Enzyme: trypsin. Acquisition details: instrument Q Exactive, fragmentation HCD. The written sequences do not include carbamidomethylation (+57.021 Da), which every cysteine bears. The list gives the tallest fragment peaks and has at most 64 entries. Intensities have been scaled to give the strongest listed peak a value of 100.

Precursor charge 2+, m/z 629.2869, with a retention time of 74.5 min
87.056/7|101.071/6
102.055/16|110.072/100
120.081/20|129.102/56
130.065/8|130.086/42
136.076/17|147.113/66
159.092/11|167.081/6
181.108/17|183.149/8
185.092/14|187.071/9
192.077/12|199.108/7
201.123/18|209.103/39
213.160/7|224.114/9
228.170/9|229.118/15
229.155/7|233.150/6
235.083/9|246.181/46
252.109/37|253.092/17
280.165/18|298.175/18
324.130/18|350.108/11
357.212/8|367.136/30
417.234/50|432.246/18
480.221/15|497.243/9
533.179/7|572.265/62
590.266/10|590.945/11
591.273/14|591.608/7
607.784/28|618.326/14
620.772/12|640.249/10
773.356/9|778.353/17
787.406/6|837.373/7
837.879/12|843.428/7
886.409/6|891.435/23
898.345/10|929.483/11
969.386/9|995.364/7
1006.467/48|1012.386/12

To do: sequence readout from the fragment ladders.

The precursor has m/z 629.2869 and charge 2+, which gives a neutral mass of 1256.559 Da.

In the y series, reading runs from the C-terminus and begins at water plus a proton (19.018):
y1 147.113: +128.095 = K
y2 246.181: +99.068 = V
y? 432.246: +186.065 = a gap (could be W, or A + D, or E + G, in either order)
y? 618.326: +186.080 = W
y? 778.353: +160.027 = C(+57.02)
y? 891.435: +113.082 = L/I
y? 1006.467: +115.032 = D
End of the y ladder to MH+: 251.10 = a gap (could be H + N, in either order)

b series, read from the N-terminus, starting from a proton (1.007):
b2 252.109: +251.102 = a gap (could be H + N, in either order)
b3 367.136: +115.027 = D
b4 480.221: +113.085 = L/I
b5 640.249: +160.028 = C(+57.02)
b? 1012.386: +372.137 = a gap (residues unknown)
MH+ less water exceeds the last b ion by 227.17, corresponding to a gap (could be K + V, in either order)

From these steps alone: [251.102 Da]DLCW[186.065 Da]VK. L stands for leucine or isoleucine, which have the same mass.

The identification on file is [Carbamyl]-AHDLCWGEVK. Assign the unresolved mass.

[Carbamyl]-AH accounts for the 251.102 gap (calc. 251.102).
GE accounts for the 186.065 gap (calc. 186.064).
Whole peptide: calculated 1256.561 Da, measured 1256.559.

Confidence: 0.90
Peaks accounted for: {"110.072": "Imm-H", "147.113": "y1+", "572.265": "y9++", "129.102": "y1-H2O+", "1006.467": "y8+", "246.181": "y2+", "130.086": "y1-NH3+", "252.109": "b2+", "367.136": "b3+", "891.435": "y7+", "432.246": "y4+", "201.123": "int(DL-CO)", "778.353": "y6+", "253.092": "int(HD)", "102.055": "Imm-E", "480.221": "b4+", "229.118": "int(DL)", "618.326": "y5+", "1012.386": "b8+", "620.772": "prec-NH3++", "159.092": "Imm-W", "640.249": "b5+", "224.114": "a2+", "187.071": "int(GE)", "228.170": "y2-H2O+", "357.212": "y3-H2O+", "229.155": "y2-NH3+", "533.179": "int(CWGE)", "87.056": "a1+"}